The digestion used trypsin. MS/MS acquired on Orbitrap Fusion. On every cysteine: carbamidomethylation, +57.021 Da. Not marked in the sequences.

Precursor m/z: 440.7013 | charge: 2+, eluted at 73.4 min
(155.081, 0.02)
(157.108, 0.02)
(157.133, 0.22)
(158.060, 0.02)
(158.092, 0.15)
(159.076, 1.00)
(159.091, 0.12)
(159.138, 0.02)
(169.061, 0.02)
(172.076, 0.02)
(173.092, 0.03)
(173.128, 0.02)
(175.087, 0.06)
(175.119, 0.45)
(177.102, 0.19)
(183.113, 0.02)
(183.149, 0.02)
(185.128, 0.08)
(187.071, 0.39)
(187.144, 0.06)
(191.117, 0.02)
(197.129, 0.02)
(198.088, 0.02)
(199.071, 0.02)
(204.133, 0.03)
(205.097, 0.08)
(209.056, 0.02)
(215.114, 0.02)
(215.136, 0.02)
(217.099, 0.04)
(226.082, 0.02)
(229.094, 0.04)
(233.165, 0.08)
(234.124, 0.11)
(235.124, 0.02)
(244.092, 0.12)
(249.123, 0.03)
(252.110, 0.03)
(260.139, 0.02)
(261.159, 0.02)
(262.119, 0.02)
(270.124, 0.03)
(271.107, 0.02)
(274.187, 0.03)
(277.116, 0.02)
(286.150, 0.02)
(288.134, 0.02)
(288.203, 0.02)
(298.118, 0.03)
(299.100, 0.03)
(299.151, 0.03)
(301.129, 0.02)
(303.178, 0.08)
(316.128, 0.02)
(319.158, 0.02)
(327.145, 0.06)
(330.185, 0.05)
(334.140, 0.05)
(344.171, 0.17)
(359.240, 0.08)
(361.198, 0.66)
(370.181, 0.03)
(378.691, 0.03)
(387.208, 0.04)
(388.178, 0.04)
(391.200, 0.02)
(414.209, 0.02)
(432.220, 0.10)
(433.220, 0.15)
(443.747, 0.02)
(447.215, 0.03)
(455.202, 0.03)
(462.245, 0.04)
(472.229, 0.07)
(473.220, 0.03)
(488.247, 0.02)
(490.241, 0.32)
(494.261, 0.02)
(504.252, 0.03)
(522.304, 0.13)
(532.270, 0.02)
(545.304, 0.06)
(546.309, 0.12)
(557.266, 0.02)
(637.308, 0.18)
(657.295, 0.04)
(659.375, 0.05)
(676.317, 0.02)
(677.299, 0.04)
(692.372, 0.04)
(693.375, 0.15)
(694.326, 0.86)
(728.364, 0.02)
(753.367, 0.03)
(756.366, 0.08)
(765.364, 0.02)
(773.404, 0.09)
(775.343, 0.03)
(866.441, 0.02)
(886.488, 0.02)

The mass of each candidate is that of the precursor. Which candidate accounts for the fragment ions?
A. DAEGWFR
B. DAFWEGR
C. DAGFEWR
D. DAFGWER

C, namely DAGFEWR. Ion types: b and y; matched: 4 for A, 5 for B, 9 for C and 6 for D.

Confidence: 0.99
Ion assignments:
157.11,y1-H2O
158.09,y1-NH3
159.08,a2
159.09,imm. W
169.06,b2-H2O
175.12,y1
177.10,int. GF-CO
187.07,b2
205.10,int. GF
226.08,b3-H2O
244.09,b3
249.12,int. FE-CO
277.12,int. FE
288.13,int. EW-CO
298.12,int. EW-H2O
316.13,int. EW
319.16,y4++
334.14,int. GFE
344.17,y2-NH3
361.20,y2
472.23,y3-H2O
490.24,y3
637.31,y4
676.32,y5-H2O
677.30,y5-NH3
694.33,y5
765.36,y6
Probable co-eluting peptide: NFATLNHYALR, 3+, precursor 440.57. Ions: b2 262.12, y2 288.20, y3 359.24, y4 522.30, y6 773.40, y7 886.49